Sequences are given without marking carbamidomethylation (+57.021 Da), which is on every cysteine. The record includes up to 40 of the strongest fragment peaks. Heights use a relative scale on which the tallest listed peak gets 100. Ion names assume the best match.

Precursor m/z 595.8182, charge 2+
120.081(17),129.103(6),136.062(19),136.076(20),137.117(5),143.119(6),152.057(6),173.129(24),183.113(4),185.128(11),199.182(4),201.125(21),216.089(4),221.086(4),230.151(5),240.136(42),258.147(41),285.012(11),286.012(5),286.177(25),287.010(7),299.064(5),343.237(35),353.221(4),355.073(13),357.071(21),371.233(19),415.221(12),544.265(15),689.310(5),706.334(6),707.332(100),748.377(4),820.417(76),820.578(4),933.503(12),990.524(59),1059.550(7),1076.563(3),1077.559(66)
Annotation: 185.128 [y1+ +R(+10.01)] | 286.177 [y2+ +T] | 415.221 [y3+ +E] | 544.265 [y4+ +E] | 707.332 [y5+ +Y] | 820.417 [y6+ +I] | 933.503 [y7+ +L] | 990.524 [y8+ +G] | 1077.559 [y9+ +S] | 201.125 [b2+ +IS] | 258.147 [b3+ +G] | 371.233 [b4+ +L] | 689.310 [y5-H2O+] | 1059.550 [y9-H2O+] | 183.113 [b2-H2O+] | 240.136 [b3-H2O+] | 353.221 [b4-H2O+] | 173.129 [a2+] | 230.151 [a3+] | 343.237 [a4+] | 136.076 [imm. Y]
Interpretation: ISGLIYEETR(+10.01) 0.99
Theoretical neutral mass: 1189.6218 Da
Mass error: +0.0 ppm
Bond coverage: 9 of 9
Protein match: Histone H4 (H4C1, P62805)
Residues: 47-56
Residues the ladder does not order: none

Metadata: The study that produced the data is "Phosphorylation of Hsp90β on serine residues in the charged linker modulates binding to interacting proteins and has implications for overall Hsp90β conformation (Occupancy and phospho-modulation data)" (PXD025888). The analysed material came from Homo sapiens. Run on Orbitrap Fusion.